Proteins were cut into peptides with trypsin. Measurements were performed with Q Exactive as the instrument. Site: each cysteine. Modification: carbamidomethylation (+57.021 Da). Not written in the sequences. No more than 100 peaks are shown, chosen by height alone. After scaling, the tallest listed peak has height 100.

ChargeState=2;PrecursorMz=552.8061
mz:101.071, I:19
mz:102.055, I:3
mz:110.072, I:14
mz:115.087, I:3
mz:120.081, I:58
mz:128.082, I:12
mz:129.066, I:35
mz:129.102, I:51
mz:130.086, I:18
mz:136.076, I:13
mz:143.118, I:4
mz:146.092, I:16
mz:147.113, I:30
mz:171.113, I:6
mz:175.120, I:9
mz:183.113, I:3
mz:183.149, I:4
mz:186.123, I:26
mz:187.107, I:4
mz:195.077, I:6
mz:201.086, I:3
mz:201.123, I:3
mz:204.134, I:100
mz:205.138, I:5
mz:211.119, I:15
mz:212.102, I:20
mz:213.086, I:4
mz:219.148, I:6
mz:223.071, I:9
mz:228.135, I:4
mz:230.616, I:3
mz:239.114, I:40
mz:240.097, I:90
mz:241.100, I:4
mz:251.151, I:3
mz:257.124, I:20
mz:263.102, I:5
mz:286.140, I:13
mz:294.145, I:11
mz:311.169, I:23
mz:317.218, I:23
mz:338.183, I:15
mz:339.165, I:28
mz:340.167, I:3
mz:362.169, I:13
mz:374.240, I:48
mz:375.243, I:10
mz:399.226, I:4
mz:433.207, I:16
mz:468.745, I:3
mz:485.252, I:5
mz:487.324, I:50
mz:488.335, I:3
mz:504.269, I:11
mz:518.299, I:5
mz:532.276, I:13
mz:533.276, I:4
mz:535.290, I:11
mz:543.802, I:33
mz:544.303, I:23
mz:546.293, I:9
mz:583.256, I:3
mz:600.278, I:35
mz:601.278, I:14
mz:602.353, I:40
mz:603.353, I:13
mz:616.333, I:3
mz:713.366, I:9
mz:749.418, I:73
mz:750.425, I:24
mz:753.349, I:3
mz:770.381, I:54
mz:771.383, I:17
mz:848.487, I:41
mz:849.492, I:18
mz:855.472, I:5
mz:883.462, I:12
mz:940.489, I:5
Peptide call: QQVFDLGIGK, probability 99%
PTMs: none | Molecular formula: C50H81N13O15 | Matched intensity: 79% | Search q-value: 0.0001 | Precursor neutral mass: 1103.598 Da | Residues the ladder does not order: none
Explained peaks: 147.113 y1+ +K; 204.134 y2+ +G; 317.218 y3+ +I; 374.240 y4+ +G; 487.324 y5+ +L; 602.353 y6+ +D; 749.418 y7+ +F; 848.487 y8+ +V; 257.124 b2+ +QQ; 129.102 y1-H2O+; 130.086 y1-NH3+; 186.123 y2-H2O+; 187.107 y2-NH3+; 239.114 b2-H2O+; 240.097 b2-NH3+; 338.183 b3-H2O+; 339.165 b3-NH3+; 485.252 b4-H2O+; 600.278 b5-H2O+; 713.366 b6-H2O+; 770.381 b7-H2O+; 883.462 b8-H2O+; 940.489 b9-H2O+; 101.071 a1+; 543.802 p-H2O++; 143.118 internal LG-CO; 171.113 internal LG; 228.135 internal QV; 263.102 internal FD; 286.140 internal DLG; 362.169 internal VFD; 399.226 internal DLGI; 433.207 internal FDLG; 120.081 imm. F; 205.138 y2+ iso1; 241.100 b2-NH3+ iso1; 340.167 b3-NH3+ iso1; 375.243 y4+ iso1; 544.303 p-H2O++ iso1; 601.278 b5-H2O+ iso1; 603.353 y6+ iso1; 750.425 y7+ iso1; 771.383 b7-H2O+ iso1; 849.492 y8+ iso1